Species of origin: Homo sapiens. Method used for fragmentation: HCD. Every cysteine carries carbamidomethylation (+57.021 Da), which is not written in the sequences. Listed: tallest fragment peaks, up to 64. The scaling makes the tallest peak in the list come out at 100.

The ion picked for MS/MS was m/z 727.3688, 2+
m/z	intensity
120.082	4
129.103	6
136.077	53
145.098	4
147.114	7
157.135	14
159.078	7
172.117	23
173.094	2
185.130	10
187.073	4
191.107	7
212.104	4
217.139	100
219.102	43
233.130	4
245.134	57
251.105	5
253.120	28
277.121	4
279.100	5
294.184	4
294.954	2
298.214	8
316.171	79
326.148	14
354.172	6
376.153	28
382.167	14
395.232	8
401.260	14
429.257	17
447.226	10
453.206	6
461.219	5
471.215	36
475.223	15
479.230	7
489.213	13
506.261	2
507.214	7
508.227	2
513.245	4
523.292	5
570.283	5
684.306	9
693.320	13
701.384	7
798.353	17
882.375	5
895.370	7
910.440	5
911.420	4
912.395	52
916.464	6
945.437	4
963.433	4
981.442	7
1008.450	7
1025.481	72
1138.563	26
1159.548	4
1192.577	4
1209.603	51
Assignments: 147.114 y1 +K; 294.184 y2 +F; 395.232 y3 +T; 523.292 y4 +Q; 798.353 y6 +N(deam)C; 912.395 y7 +N; 1025.481 y8 +I; 513.245 y8 2+; 1138.563 y9 +I; 1209.603 y10 +A; 245.134 b2 +MI; 316.171 b3 +A; 429.257 b4 +I; 129.103 y1-H2O; 506.261 y4-NH3; 895.370 y7-NH3; 1008.450 y8-NH3; 1192.577 y10-NH3; 217.139 a2; 401.260 a4; 157.135 internal-IA-CO; 185.130 internal-IA; 298.214 internal-IAI; 120.082 imm(F)
Sequence: MIAIINN(deam)CQTFK, probability 0.50; or MIAIINNCQ(deam)TFK, probability 0.45
The doubt is over which residue is modified.
Organism: Homo sapiens